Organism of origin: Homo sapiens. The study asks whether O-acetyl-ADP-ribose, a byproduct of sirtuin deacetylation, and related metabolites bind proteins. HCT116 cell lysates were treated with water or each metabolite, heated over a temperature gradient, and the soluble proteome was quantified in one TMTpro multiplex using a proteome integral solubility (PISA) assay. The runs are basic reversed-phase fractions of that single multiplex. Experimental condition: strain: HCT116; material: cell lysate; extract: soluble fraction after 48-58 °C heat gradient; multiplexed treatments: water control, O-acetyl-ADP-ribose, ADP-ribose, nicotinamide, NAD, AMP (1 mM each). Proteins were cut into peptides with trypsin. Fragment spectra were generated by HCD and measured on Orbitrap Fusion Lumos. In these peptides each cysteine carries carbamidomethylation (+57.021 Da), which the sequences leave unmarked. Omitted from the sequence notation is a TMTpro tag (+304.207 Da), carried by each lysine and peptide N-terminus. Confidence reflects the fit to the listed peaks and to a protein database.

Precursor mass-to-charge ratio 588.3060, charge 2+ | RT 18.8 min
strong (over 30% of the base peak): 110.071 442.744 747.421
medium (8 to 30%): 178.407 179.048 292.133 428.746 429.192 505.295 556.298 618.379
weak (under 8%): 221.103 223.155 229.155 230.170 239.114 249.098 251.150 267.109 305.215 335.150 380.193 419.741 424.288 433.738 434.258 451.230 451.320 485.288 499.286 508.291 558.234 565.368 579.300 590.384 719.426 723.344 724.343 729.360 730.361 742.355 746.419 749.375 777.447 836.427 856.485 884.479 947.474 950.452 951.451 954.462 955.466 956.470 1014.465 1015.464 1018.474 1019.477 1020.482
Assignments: 747.421 (b(4)) | 442.744 (b(5)++) | 110.071 (Imm-H) | 618.379 (b(3)) | 505.295 (b(2)) | 179.048 (y(1)) | 292.133 (y(2)) | 429.192 (y(3)) | 251.150 (internal HL) | 884.479 (b(5)) | 719.426 (a(4)) | 434.258 (b(1)) | 267.109 (internal EH) | 856.485 (a(5)) | 499.286 (b(6)++) | 223.155 (internal HL-CO) | 590.384 (a(3)) | 380.193 (internal LEH) | 433.738 (b(5)-H2O++) | 249.098 (internal EH-H2O) | 558.234 (y(4)) | 742.355 (y(6)) | 724.343 (y(6)-H2O) | 305.215 (whole tag) | 451.230 (internal ALEH) | 579.300 (prec-H2O++) | 239.114 (internal EH-CO)
Matches:
* EALEHLC (98%)
Modifications: only the fixed ones
Precursor mass error: -0.2 ppm
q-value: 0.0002
Precursor neutral mass: 1174.597 Da
Cleavage: one end was not made by the enzyme
Order not fixed by the main ion series: none